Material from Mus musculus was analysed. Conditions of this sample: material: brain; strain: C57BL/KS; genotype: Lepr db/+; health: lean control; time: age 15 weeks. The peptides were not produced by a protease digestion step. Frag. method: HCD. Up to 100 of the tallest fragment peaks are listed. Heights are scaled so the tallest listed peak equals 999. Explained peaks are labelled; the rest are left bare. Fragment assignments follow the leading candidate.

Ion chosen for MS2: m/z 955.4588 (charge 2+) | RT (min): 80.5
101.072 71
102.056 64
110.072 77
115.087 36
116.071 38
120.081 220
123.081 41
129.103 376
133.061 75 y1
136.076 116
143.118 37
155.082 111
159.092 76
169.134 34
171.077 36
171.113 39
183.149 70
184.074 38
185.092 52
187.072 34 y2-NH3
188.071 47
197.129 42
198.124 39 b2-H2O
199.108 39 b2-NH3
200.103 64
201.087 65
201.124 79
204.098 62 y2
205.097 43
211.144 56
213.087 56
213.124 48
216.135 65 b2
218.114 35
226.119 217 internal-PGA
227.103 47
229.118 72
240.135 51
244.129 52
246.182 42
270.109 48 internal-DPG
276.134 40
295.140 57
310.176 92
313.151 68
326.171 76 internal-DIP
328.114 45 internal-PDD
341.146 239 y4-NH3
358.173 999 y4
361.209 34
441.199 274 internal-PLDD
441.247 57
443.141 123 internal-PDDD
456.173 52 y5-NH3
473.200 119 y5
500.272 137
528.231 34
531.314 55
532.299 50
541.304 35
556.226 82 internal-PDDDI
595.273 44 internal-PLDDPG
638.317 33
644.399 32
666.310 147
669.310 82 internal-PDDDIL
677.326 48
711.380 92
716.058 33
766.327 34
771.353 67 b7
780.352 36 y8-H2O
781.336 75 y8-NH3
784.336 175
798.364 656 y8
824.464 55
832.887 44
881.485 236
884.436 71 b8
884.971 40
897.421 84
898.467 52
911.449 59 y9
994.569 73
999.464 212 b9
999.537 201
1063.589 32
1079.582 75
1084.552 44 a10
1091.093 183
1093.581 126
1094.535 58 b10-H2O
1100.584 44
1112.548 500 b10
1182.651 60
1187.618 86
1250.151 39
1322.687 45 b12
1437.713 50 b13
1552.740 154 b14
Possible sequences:
1) SKPDDDILDIPLDDPGAN	98%
Chemical formula: C81H128N20O33 | Theoretical neutral mass: 1908.8953 Da | Mass error: +4.1 ppm | Cleavages seen: 10 of 17 | From protein: Neurogranin (Nrgn, P60761) | Organism: Mus musculus | Precursor neutral mass: 1908.903 Da | Order taken from the database: S1-K2, P3-I7, P11-L12, P15-G16